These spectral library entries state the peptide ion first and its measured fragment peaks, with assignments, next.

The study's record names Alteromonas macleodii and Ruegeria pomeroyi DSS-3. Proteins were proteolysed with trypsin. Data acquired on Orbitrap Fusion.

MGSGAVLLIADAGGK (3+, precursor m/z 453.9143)
155.081 29%
157.133 16%
158.091 3%
159.091 14%
159.112 3%
170.060 8%
171.112 4%
175.118 25%
181.158 13%
183.076 8%
184.071 7%
185.128 4%
185.164 10%
186.123 5% <y2-H2O>
187.071 8%
197.128 3%
199.180 32%
201.122 7%
204.134 24% <y2>
209.103 16%
213.160 4%
215.138 12%
227.175 14%
228.134 7% <int GAV>
233.094 8%
234.127 4%
237.134 4%
245.124 8%
253.164 3%
255.108 3%
261.089 11%
261.156 43% <y3>
273.119 17% <int GSGA>
289.133 9%
290.145 8%
297.155 4%
300.155 11% <int IAD>
301.115 4% <int DAGG>
302.112 3%
304.177 4%
306.159 4%
308.171 4%
311.133 8%
328.160 10%
332.191 83% <y4>
344.193 4%
354.176 8%
372.187 17%
377.721 3%
381.210 8%
386.148 11% <b5-H2O>
387.213 11%
400.266 9%
404.158 17% <b5>
410.202 12%
410.723 4%
419.729 8%
427.229 3%
430.241 15%
435.333 4%
447.219 45% <y5>
457.222 4%
457.931 4%
458.210 9%
467.264 4%
472.220 4%
475.232 13% <a6>
485.215 18% <b6-H2O>
485.274 7%
494.943 10%
499.230 4%
500.242 3% <y6-H2O>
503.225 23% <b6>
515.292 12%
517.242 4%
518.256 100% <y6>
523.288 4%
532.283 4%
563.273 10%
571.295 9%
573.293 4%
575.275 19%
580.319 32%
588.315 4% <a7>
598.299 11% <b7-H2O>
614.358 9%
616.310 18% <b7>
629.851 10%
631.339 83% <y7>
678.303 21%
701.392 26%
707.308 17%
711.381 3% <b8-H2O>
722.339 16%
742.415 3%
744.424 27% <y8>
838.448 17%
857.508 4% <y9>
951.532 9%
1022.563 4%
Assignment confidence: very strong

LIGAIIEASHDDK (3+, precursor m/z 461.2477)
157.133 7%
158.081 3%
158.092 4%
159.092 11%
167.081 3%
171.112 11%
175.087 7%
175.119 31%
185.092 9%
185.128 4%
197.128 8%
199.180 100% <a2>
203.102 4%
212.103 10%
213.087 5%
214.155 5%
215.139 6%
217.097 12%
219.149 11%
225.098 5%
227.175 18% <b2>
233.164 4%
234.123 51%
242.149 50% <int IGA>
243.133 6%
247.144 6%
253.093 9%
255.144 4%
262.117 16%
262.140 11% <y2>
272.171 3%
284.196 4% <b3>
303.174 4%
309.155 8%
312.178 7%
316.165 6%
327.238 9% <a4>
340.125 5% <int SHD>
343.143 5%
343.204 3%
347.166 6%
355.233 9% <b4>
357.189 4%
358.172 3%
366.676 4%
368.119 5% <int HDD>
371.192 4%
375.202 16%
377.166 11% <y3>
383.215 20%
401.215 7%
407.166 3%
409.214 4%
411.161 5% <int ASHD>
417.172 4%
434.199 31%
440.196 10%
455.151 4% <int SHDD>
457.714 8% <y8²⁺>
496.216 3% <y4-H2O>
496.298 20%
506.271 3%
508.289 3%
510.265 5%
514.221 13% <y4>
522.191 5%
525.795 3%
526.190 4%
526.297 5%
529.272 3%
538.263 3%
540.204 6%
547.283 51%
553.279 9%
563.293 15%
574.322 9%
578.282 4% <y11²⁺>
595.366 15%
601.256 17% <y5>
605.340 10%
637.215 4%
652.355 6%
653.269 5%
655.221 5%
660.366 52%
672.293 31% <y6>
676.376 8%
708.449 5%
749.372 4%
768.312 4%
783.323 17% <y7-H2O>
801.336 49% <y7>
806.393 12%
817.419 11%
839.488 4%
896.403 4% <y8-H2O>
914.419 47% <y8>
953.534 4%
1027.499 5% <y9>
1050.581 3%
Assignment confidence: very strong

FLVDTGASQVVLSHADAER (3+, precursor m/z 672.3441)
159.076 4% <int TG>
171.113 3%
175.119 15% <y1>
183.112 2%
183.149 3%
185.165 8% <int LV-CO>
187.107 4% <int VD-CO>
189.087 2% <int DT-CO>
198.087 2% <int SQ-H2O>
199.071 4% <int DT-H2O>
200.139 2% <int QV-CO>
213.160 5% <int LV>
215.101 5% <int VD>
215.139 2%
216.097 12% <int SQ>
217.082 4% <int DT>
225.098 2% <int SH>
228.134 4% <int QV>
230.113 5%
233.164 100% <a2>
256.092 8% <int DTG-H2O>
261.159 62% <b2>
274.102 6% <int DTG>
287.134 3% <y2-NH3>
298.139 2% <int VDT-H2O>
299.135 2%
304.162 2% <y2>
315.165 6% <int SQV>
316.151 2% <int VDT>
317.147 4%
326.145 2%
327.129 3%
328.186 2% <int LVD>
344.156 3% <int GASQ>
345.140 8% <int DTGA>
349.663 2% <y6²⁺>
357.250 2%
360.227 2% <b3>
375.197 20% <y3>
393.178 2% <y7²⁺>
398.202 2%
414.161 3%
414.234 3% <int SQVV>
426.198 3%
427.193 3%
432.171 4%
443.224 3%
444.212 3%
445.203 3%
449.722 2% <y8²⁺>
475.254 2% <b4>
490.226 6% <y4>
499.255 4% <y9²⁺>
513.230 2%
526.261 3%
527.250 2%
542.218 4%
543.214 2%
544.270 3%
548.791 3% <y10²⁺>
560.231 3%
561.262 12% <y5>
601.334 5%
602.330 2%
604.311 4% <y11-NH3²⁺>
605.305 2%
612.817 2% <y11²⁺>
641.286 5%
656.333 9% <y12²⁺>
659.296 8%
691.856 3% <y13²⁺>
698.319 18% <y6>
710.894 2%
720.363 9% <y14²⁺>
740.359 4%
756.422 4%
758.358 5%
761.880 2% <y15-H2O²⁺>
762.378 2% <y15-NH3²⁺>
767.345 2% <y7-H2O>
770.889 7% <y15²⁺>
771.388 9% <y15²⁺ iso1>
785.351 37% <y7>
819.396 3% <y16-H2O²⁺>
819.889 3% <y16-NH3²⁺>
828.401 11% <y16²⁺>
855.482 2%
871.444 2%
874.465 2%
877.933 6% <y17²⁺>
880.986 2%
898.437 39% <y8>
997.505 44% <y9>
1096.572 21% <y10>
1207.607 3% <y11-NH3>
1224.632 8% <y11>
1294.647 2% <y12-NH3>
1311.662 11% <y12>
1382.682 2%
1440.715 2%
Assignment confidence: very strong

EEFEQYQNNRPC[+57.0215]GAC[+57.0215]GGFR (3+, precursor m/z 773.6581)
158.092 5% <y1-NH3>
175.119 20% <y1>
185.092 6%
191.118 18%
195.077 8%
203.103 7%
213.087 8%
215.140 7%
219.112 10%
231.098 19% <a2>
231.117 3%
231.122 3%
240.097 9% <int EQ-H2O>
241.081 15% <b2-H2O>
247.108 5%
249.123 13% <int EF-CO>
257.162 6%
258.110 9% <int EQ>
258.145 7%
259.090 24% <b2>
277.118 29% <int EF>
283.177 3%
285.121 3%
292.131 3% <int QY>
293.113 3%
298.177 8%
333.156 3%
337.154 3%
360.157 5%
380.229 16%
386.201 5%
387.163 3% <int FEQ-H2O>
388.149 15% <b3-H2O>
399.225 9%
403.165 3%
405.177 10% <int FEQ>
406.169 7% <int YQN>
407.161 3%
436.233 3% <y4>
451.199 5%
468.228 6%
488.318 12%
491.210 3% <y9²⁺>
499.281 11%
507.750 3%
517.198 5% <b4-H2O>
569.254 10% <y10²⁺>
585.826 8%
589.923 4%
596.264 6% <y5>
615.310 3%
616.342 6%
617.347 7%
617.767 3% <y11-NH3²⁺>
626.274 16% <y11²⁺>
639.317 3%
645.332 49%
676.312 3%
683.298 35% <y12²⁺>
687.347 100%
688.863 13%
700.326 2%
724.331 8%
729.360 13%
730.385 7%
738.815 11% <y13-NH3²⁺>
747.325 49% <y13²⁺>
763.892 3%
764.398 5%
811.347 3%
820.354 8% <y14-NH3²⁺>
828.858 68% <y14²⁺>
846.920 6%
847.406 3%
857.407 20%
876.384 6%
877.429 3%
884.370 21% <y15-NH3²⁺>
892.888 49% <y15²⁺>
939.899 5%
940.399 7%
948.415 5% <y16-H2O²⁺>
948.897 17% <y16-NH3²⁺>
949.416 8%
957.407 26% <y16²⁺>
957.911 34% <y16²⁺ iso1>
958.398 14%
981.404 22% <y9>
994.480 9%
1013.490 7%
1014.491 11%
1030.943 25% <y17²⁺>
1031.445 34% <y17²⁺ iso1>
1049.989 3%
1127.574 3%
1141.578 3%
1169.639 14%
1170.636 25%
1171.655 10%
1228.618 3%
Assignment confidence: very strong